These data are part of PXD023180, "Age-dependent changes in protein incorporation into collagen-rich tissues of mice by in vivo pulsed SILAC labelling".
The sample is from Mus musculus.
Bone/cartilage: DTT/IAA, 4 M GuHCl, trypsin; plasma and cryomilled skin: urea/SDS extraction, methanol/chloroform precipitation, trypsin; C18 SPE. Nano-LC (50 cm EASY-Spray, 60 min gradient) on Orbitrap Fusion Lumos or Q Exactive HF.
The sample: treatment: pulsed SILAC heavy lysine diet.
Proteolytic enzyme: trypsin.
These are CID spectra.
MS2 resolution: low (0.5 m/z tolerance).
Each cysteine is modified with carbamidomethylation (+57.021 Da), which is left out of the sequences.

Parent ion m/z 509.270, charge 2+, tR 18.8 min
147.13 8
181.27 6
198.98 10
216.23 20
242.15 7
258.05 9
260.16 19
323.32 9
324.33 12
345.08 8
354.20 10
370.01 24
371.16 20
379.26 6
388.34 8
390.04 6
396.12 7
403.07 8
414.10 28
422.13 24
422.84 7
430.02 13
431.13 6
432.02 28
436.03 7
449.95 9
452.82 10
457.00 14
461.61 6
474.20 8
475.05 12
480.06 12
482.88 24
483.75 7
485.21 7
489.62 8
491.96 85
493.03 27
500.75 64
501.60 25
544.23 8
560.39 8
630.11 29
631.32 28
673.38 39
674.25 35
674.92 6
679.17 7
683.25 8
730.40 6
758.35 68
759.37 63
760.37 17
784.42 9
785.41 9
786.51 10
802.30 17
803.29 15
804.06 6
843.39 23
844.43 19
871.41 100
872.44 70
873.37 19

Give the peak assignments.
147.13 → y1
198.98 → b2-NH3
216.23 → b2
242.15 → y2-H2O
260.16 → y2
345.08 → b3
388.34 → y3
630.11 → b5
673.38 → y5
730.40 → a6
758.35 → b6
784.42 → y6-H2O
802.30 → y6
871.41 → b7
872.44 → b7 13C

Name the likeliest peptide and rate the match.
SQEREQIK (99%)

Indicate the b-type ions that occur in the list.
b2, b3, b5, b6 and b7.

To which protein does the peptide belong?
Keratin, type II cytoskeletal 2 epidermal (Krt2, Q3TTY5), residues 197 to 204 (not unique: other genes encoding it, 1).

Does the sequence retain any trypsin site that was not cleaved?
Number missed: 1, directly after R4.

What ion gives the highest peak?
Ion: b7. m/z: 871.41. Corresponds to the first 7 residues (SQEREQI), charge 1+.